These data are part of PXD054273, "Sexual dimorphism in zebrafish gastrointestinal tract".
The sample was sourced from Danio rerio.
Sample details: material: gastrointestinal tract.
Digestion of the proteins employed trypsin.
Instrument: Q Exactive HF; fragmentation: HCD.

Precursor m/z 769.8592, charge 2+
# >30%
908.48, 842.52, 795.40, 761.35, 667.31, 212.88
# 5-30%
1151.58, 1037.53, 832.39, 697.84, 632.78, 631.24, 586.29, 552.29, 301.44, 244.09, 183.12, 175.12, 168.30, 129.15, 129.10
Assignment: SGNENELKDM[+31.9898]ITR (likely)
Explained peaks: 175.12: y1 | 552.29: y4 | 667.31: y5 | 795.40: y6 | 908.48: y7 | 1037.53: y8 | 1151.58: y9 | 697.84: y11^2+ | 631.24: b6 | 761.35: p-NH3^2+ | 244.09: int. NE